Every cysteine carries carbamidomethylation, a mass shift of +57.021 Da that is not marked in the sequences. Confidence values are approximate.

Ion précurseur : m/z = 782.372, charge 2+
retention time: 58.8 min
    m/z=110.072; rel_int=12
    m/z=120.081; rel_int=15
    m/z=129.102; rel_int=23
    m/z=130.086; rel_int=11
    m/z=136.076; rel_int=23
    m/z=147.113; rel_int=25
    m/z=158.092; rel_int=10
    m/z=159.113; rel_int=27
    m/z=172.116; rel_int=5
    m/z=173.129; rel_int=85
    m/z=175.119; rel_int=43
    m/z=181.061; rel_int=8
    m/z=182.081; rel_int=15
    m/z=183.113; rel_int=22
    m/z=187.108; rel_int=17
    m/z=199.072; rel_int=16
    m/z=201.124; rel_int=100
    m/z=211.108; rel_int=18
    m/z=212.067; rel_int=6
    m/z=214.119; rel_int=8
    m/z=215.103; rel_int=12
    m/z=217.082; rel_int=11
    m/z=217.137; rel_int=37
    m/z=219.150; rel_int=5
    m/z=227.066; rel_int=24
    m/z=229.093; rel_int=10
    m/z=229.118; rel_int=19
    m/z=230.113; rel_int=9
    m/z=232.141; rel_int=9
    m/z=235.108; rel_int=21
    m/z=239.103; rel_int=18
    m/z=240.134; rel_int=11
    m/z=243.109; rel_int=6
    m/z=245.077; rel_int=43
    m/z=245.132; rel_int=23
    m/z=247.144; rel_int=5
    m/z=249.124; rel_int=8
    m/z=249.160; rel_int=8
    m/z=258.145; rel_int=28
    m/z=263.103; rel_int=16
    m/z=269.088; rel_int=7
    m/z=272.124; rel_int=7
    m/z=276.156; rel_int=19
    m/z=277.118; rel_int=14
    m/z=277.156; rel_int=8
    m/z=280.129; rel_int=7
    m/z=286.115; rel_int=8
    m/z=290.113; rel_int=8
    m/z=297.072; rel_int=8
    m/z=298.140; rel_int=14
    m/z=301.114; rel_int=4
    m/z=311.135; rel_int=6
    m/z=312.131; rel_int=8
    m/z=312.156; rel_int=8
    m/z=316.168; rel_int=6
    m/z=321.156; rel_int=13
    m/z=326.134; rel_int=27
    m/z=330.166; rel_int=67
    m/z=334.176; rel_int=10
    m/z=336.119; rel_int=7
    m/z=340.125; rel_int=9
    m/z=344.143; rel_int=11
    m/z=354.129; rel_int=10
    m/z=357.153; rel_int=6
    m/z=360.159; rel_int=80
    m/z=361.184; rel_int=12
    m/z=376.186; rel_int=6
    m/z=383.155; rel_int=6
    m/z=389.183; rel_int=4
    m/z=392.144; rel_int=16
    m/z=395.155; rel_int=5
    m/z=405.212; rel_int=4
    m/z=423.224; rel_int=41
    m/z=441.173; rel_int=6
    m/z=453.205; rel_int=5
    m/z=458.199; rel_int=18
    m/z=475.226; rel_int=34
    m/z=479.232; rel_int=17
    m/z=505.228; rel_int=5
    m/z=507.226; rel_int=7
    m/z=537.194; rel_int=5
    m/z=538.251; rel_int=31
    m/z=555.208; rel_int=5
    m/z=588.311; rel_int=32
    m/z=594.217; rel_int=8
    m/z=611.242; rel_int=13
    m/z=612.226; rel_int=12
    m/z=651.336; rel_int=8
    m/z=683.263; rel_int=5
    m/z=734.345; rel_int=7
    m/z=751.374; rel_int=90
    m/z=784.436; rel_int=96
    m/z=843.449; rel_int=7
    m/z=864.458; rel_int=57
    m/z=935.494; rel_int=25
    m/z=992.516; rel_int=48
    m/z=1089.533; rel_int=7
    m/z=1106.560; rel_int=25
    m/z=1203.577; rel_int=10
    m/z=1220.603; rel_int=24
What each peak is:
m/z 751.374: y6
m/z 864.458: y7
m/z 992.516: y9
m/z 175.119: y1
m/z 245.077: b2
m/z 475.226: y4
m/z 588.311: y5
m/z 326.134: b3-H2O
m/z 1106.560: y10
m/z 935.494: y8
m/z 1220.603: y11
m/z 227.066: b2-H2O
m/z 136.076: immonium Y
m/z 458.199: y4-NH3
m/z 611.242: b6-H2O
m/z 361.184: y3
m/z 612.226: b6-NH3
m/z 217.082: a2
m/z 344.143: b3
m/z 158.092: y1-NH3
m/z 651.336: y12-H2O^2
m/z 286.115: int NNG
m/z 734.345: y6-NH3
m/z 243.109: int NGA
m/z 357.153: int NNGA
m/z 683.263: b7-NH3
m/z 555.208: b5-NH3
m/z 301.114: int NGE
m/z 405.212: int GAIY
Likeliest peptide: EDVNNGAIYINGER
Confidence: high, 99%
Next best: nothing close
Modifications: none | Share of listed intensity explained: 34% | Protein: Tyrosine--tRNA ligase (tyrS, Q99TD5) | Species: Staphylococcus aureus

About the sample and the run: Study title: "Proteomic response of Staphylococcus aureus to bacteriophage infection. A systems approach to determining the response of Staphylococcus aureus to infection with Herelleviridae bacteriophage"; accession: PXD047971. Taxonomy: Staphylococcus aureus. The digestion used trypsin. Acquisition instrument: Q Exactive HF.